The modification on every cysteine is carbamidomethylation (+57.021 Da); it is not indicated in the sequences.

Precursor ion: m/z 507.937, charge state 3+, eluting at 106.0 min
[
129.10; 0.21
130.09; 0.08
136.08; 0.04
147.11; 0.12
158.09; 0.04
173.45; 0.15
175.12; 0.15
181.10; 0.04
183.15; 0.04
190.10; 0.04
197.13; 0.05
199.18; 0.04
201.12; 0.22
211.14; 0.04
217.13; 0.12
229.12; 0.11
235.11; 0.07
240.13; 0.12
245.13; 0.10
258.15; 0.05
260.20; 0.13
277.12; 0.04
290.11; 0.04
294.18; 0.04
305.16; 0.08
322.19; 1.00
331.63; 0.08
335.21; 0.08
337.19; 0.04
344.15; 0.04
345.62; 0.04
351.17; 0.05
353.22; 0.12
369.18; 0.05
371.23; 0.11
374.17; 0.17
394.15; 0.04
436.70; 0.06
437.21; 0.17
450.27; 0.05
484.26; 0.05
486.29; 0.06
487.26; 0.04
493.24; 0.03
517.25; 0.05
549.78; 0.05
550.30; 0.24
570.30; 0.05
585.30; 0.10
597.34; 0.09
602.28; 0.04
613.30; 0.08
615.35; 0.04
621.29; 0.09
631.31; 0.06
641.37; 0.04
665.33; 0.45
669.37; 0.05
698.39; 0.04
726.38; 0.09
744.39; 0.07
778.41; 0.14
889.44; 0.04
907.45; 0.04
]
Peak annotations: 175.12 -> y1+ | 322.19 -> y2+ | 437.21 -> y3+ | 550.30 -> y4+ | 665.33 -> y5+ | 778.41 -> y6+ | 907.45 -> y7+ | 258.15 -> b2+ | 371.23 -> b3+ | 615.35 -> b5+ | 744.39 -> b6+ | 158.09 -> y1-NH3+ | 305.16 -> y2-NH3+ | 889.44 -> y7-H2O+ | 240.13 -> b2-H2O+ | 353.22 -> b3-H2O+ | 450.27 -> b4-H2O+ | 597.34 -> b5-H2O+ | 726.38 -> b6-H2O+ | 183.15 -> int(IP-CO) | 201.12 -> int(ID-CO) | 211.14 -> int(IP) | 217.13 -> int(PF-CO) | 229.12 -> int(ID) | 245.13 -> int(PF) | 277.12 -> int(FE) | 344.15 -> int(DID) | 374.17 -> int(PFE) | 487.26 -> int(IPFE) | 602.28 -> int(PFEID)
First choice: EKIPFEIDIDFR (prob. 99%)
PTMs: none
Monoisotopic mass: 1520.7875 Da
Explained intensity: 65%
Bond coverage: 9 of 11
Species: Fusobacterium nucleatum
Neutral mass: 1520.789 Da
Residues the ladder does not order: E1-K2, P4-F5

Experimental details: The sample was taken from Fusobacterium nucleatum subsp. nucleatum ATCC 23726. Experimental condition: strain: ATCC 23726; material: cells; genome: NZ_CP028109.1. Proteins were digested with trypsin. For these measurements the instrument was Orbitrap Fusion and fragmentation was done by HCD.